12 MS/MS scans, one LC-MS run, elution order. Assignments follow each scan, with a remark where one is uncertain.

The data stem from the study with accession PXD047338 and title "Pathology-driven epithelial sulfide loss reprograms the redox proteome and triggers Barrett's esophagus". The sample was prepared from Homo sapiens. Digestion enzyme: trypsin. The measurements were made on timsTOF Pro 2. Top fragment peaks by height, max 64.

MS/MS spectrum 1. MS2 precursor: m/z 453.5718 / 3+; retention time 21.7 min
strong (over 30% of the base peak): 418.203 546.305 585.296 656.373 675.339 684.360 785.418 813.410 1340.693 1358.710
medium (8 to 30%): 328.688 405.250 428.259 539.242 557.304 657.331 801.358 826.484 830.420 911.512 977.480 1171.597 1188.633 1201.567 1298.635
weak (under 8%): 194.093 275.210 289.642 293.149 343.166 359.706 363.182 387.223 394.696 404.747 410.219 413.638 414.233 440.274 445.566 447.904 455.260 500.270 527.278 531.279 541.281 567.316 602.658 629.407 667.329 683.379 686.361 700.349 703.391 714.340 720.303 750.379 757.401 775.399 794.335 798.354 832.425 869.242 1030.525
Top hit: GLREEVEKGEGR (90%)
Formula: C55H95N19O21
Precursor mass error: -1.0 ppm
Marked peaks:
| m/z | ion |
|---|---|
| 418.203 | y4 |
| 546.305 | y5 |
| 675.339 | y6 |
| 585.296 | b5 |
| 293.149 | b5^2 |
| 684.360 | b6 |
| 813.410 | b7 |
| 343.166 | y3-H2O |
| 657.331 | y6-H2O |
| 667.329 | b6-NH3 |
| 557.304 | a5 |
| 656.373 | a6 |
| 447.904 | parent-NH3^3 |
| 414.233 | int. VEKG |

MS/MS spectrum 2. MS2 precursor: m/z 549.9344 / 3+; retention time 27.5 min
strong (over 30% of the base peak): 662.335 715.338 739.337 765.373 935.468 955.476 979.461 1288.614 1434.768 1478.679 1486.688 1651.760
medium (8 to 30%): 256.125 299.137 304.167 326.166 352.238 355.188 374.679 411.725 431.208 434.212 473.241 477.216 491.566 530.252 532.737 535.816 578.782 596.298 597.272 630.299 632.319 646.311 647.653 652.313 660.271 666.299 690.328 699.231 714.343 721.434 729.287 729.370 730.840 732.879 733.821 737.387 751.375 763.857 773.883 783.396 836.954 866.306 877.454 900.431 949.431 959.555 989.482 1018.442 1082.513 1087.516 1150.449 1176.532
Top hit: AVVYRETDPSPEER (90%)
Formula: C70H110N20O26
Precursor mass error: -5.2 ppm
Marked peaks:
| m/z | ion |
|---|---|
| 304.167 | y2 |
| 530.252 | y4 |
| 714.343 | y6 |
| 739.337 | y12^2 |
| 730.840 | y12-NH3^2 |

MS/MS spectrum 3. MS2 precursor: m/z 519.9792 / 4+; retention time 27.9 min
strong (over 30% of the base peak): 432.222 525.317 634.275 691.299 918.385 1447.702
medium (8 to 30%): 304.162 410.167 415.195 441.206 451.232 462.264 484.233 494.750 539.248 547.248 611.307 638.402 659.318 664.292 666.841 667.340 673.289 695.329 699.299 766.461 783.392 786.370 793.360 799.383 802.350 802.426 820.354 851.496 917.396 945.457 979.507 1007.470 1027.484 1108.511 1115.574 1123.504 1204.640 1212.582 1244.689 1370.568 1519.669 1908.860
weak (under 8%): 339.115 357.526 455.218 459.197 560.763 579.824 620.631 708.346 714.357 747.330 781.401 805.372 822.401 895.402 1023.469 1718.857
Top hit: M(+15.99)DVTDKYKYPEGSDQER (90%)
Formula: C87H133N23O34S
Precursor mass error: -11.0 ppm
Marked peaks:
| m/z | ion |
|---|---|
| 304.162 | y2 |
| 432.222 | y3 |
| 547.248 | y4 |
| 634.275 | y5 |
| 691.299 | y6 |
| 820.354 | y7 |
| 917.396 | y8 |
| 459.197 | y8^2 |
| 415.195 | y3-NH3 |
| 673.289 | y6-H2O |
| 805.372 | b7-CH4SO |

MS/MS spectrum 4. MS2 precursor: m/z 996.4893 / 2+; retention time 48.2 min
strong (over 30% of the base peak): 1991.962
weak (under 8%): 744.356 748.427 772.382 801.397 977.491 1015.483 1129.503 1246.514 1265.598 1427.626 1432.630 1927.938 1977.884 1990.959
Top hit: YEVLKTENPGDASDLQGR (60%)
Marked peaks:
| m/z | ion |
|---|---|
| 1015.483 | y10 |
| 1129.503 | y11 |
| 744.356 | y14^2 |
| 977.491 | b8 |
| 1991.962 | parent |

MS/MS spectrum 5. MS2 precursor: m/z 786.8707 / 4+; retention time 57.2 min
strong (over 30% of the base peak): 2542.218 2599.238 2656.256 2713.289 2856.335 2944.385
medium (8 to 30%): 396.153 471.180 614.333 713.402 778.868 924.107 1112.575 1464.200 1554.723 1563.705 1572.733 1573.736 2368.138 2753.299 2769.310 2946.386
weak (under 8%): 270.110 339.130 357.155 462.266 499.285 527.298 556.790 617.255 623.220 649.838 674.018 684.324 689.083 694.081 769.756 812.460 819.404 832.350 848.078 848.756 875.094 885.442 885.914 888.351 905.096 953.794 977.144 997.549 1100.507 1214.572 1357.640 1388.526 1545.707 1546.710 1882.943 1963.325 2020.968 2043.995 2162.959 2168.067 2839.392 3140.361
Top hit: EASSGGGGSSSNFHINVEESVDGQVVSSHKR (99%)
Formula: C128H202N42O51
Precursor mass error: +1.0 ppm
Marked peaks:
| m/z | ion |
|---|---|
| 527.298 | y4 |
| 614.333 | y5 |
| 713.402 | y6 |
| 812.460 | y7 |
| 997.549 | y9 |
| 499.285 | y9^2 |
| 1112.575 | y10 |
| 556.790 | y10^2 |
| 649.838 | y12^2 |
| 885.442 | y16^2 |
| 1882.943 | y17 |
| 674.018 | y18^3 |
| 2368.138 | y21 |
| 2542.218 | y23 |
| 848.078 | y23^3 |
| 2599.238 | y24 |
| 2656.256 | y25 |
| 2713.289 | y26 |
| 905.096 | y26^3 |
| 924.107 | y27^3 |
| 2944.385 | y29 |
| 819.404 | y15-H2O^2 |
| 2753.299 | y27-NH3 |
| 270.110 | b3-H2O |
| 471.180 | b6-H2O |
| 1572.733 | parent^2 |

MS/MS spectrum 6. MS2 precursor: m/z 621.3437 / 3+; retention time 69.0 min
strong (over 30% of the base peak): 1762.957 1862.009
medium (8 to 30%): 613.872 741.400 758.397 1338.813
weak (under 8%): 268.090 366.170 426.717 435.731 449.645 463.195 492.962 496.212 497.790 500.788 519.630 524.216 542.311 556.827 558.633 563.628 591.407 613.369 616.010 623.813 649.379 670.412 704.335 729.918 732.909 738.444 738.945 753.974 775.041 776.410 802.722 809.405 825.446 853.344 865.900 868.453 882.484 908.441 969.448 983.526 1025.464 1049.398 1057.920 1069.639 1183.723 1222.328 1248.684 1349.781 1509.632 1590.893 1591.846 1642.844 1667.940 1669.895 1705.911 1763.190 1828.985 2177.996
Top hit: VGDDHLLLLQGEQLRR (90%)
Formula: C80H136N26O25
Precursor mass error: -4.1 ppm
Marked peaks:
| m/z | ion |
|---|---|
| 556.827 | y9^2 |
| 613.369 | y10^2 |
| 1338.813 | y11 |
| 738.444 | y12^2 |
| 1590.893 | y13 |
| 1705.911 | y14 |
| 1762.957 | y15 |
| 524.216 | b5 |
| 741.400 | y6-NH3 |
| 868.453 | y7-H2O |
| 729.918 | y12-NH3^2 |
| 1669.895 | b15-H2O |
| 496.212 | a5 |
| 1862.009 | parent |

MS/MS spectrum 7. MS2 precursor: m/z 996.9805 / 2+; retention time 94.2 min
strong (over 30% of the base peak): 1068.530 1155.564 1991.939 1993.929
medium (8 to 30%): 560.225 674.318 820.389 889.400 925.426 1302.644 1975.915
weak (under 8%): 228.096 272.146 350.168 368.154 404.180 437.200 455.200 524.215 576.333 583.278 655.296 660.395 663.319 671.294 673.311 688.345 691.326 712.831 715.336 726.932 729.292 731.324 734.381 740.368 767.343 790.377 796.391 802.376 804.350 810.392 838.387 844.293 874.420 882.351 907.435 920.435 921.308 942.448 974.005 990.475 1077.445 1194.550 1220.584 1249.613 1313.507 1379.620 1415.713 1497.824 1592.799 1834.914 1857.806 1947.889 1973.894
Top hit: SASSASSLFSPSSTLFSSSR (90%)
Formula: C84H133N23O33
Precursor mass error: +1.4 ppm
Marked peaks:
| m/z | ion |
|---|---|
| 583.278 | y5 |
| 1068.530 | y10 |
| 1155.564 | y11 |
| 1302.644 | y12 |
| 1415.713 | y13 |
| 874.420 | y17^2 |
| 1834.914 | y18 |
| 404.180 | b5 |
| 691.326 | b8 |
| 838.387 | b9 |
| 925.426 | b10 |
| 228.096 | b3-H2O |
| 560.225 | b7-H2O |
| 673.311 | b8-H2O |
| 820.389 | b9-H2O |

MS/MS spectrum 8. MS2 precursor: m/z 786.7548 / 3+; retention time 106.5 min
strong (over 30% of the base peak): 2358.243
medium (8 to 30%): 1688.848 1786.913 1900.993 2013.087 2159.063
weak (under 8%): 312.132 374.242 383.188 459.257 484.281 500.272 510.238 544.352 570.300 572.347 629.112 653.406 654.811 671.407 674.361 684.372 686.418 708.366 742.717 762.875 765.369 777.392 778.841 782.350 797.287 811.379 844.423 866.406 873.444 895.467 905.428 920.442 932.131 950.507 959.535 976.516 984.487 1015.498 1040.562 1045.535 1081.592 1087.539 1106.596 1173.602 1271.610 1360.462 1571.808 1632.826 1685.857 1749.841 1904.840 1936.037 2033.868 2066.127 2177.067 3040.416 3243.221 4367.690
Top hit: TPFLLVGTQIDLRDDPSTIEK (90%)
Formula: C105H172N26O35
Precursor mass error: -2.2 ppm
Marked peaks:
| m/z | ion |
|---|---|
| 674.361 | y6 |
| 1173.602 | y10 |
| 844.423 | y15^2 |
| 1786.913 | y16 |
| 950.507 | y17^2 |
| 2013.087 | y18 |
| 459.257 | b4 |
| 572.347 | b5 |
| 671.407 | b6 |
| 1106.596 | b20^2 |
| 1271.610 | y11-NH3 |
| 653.406 | b6-H2O |
| 976.516 | b18-H2O^2 |
| 2358.243 | parent |
| 374.242 | int. FLL |

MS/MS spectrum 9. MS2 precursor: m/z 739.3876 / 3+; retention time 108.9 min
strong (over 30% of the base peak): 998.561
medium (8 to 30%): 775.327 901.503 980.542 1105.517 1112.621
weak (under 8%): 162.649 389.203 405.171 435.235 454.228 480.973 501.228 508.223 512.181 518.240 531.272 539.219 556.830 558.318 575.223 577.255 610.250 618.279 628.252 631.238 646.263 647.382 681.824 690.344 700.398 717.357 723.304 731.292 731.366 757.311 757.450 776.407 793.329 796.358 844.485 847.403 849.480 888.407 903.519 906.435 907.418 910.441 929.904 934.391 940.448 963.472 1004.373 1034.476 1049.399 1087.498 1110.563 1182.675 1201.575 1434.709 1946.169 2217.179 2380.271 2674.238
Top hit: STAEGEAFIQALPGSGTTPLLR (90%)
Formula: C97H158N26O33
Precursor mass error: -3.4 ppm
Marked peaks:
| m/z | ion |
|---|---|
| 757.450 | y7 |
| 844.485 | y8 |
| 901.503 | y9 |
| 998.561 | y10 |
| 1182.675 | y12 |
| 575.223 | b6 |
| 646.263 | b7 |
| 793.329 | b8 |
| 1034.476 | b10 |
| 1105.517 | b11 |
| 980.542 | y10-H2O |
| 628.252 | b7-H2O |
| 775.327 | b8-H2O |
| 888.407 | b9-H2O |
| 1087.498 | b11-H2O |
| 1201.575 | b12-NH3 |
| 405.171 | int. GEAF |
| 501.228 | int. PGSGTT |

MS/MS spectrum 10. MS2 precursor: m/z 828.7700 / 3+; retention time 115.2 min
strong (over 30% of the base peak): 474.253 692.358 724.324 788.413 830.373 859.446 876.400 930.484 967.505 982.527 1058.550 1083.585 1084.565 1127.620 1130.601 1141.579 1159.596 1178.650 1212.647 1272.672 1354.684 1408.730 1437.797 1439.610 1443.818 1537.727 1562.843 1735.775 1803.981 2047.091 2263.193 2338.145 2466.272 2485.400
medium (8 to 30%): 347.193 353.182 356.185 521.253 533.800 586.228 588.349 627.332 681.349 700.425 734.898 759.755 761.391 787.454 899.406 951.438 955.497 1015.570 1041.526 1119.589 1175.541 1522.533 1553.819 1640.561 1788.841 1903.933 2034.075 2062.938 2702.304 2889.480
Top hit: TELENKLQQQLTQAAQELAAEK (90%)
Formula: C105H178N30O39
Precursor mass error: +0.6 ppm
Marked peaks:
| m/z | ion |
|---|---|
| 347.193 | y3 |
| 788.413 | y7 |
| 859.446 | y8 |
| 930.484 | y9 |
| 1058.550 | y10 |
| 1159.596 | y11 |
| 1272.672 | y12 |
| 1127.620 | y20^2 |
| 1084.565 | b9 |
| 2338.145 | b21 |
| 1041.526 | y10-NH3 |
| 1141.579 | y11-H2O |
| 692.358 | y13-NH3^2 |
| 1408.730 | b12-H2O |

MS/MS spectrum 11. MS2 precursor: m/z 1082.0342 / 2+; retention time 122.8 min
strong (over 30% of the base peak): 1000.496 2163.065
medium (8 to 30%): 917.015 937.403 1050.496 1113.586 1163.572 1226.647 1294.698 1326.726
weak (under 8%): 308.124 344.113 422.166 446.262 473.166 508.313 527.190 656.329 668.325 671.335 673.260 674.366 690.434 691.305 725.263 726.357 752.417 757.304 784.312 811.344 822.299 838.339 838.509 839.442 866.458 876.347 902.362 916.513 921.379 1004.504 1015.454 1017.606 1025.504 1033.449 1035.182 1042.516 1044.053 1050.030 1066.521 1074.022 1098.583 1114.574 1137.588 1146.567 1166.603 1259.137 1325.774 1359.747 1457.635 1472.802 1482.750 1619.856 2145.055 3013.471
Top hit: NNDLSM(+15.99)FVLLPNDIDGLEK (90%)
Formula: C94H151N23O33S
Precursor mass error: -1.2 ppm
Marked peaks:
| m/z | ion |
|---|---|
| 446.262 | y4 |
| 674.366 | y6 |
| 1000.496 | y9 |
| 1113.586 | y10 |
| 1226.647 | y11 |
| 1472.802 | y13 |
| 1619.856 | y14 |
| 838.339 | b7 |
| 937.403 | b8 |
| 1050.496 | b9 |
| 1163.572 | b10 |
| 673.260 | b6-H2O |
| 1033.449 | b9-NH3 |
| 1146.567 | b10-NH3 |
| 2163.065 | parent |

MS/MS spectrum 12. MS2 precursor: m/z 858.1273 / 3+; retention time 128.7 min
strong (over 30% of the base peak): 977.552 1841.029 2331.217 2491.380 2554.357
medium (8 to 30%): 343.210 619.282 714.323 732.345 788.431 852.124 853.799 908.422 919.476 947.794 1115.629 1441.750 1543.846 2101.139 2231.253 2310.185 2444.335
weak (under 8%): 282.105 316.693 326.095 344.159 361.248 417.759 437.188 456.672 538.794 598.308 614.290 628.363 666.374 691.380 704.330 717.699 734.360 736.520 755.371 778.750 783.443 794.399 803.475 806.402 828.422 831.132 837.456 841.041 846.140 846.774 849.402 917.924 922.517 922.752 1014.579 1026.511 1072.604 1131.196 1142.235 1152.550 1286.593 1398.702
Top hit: QLTEM(+15.99)LPSILNQLGADSLTSLRR (90%)
Formula: C109H190N32O37S
Precursor mass error: -3.5 ppm
Marked peaks:
| m/z | ion |
|---|---|
| 316.693 | y5^2 |
| 1543.846 | y14 |
| 1841.029 | y17 |
| 977.552 | y18^2 |
| 2101.139 | y19 |
| 2331.217 | y21 |
| 2444.335 | y22 |
| 619.282 | b5 |
| 852.124 | parent-H2O^3 |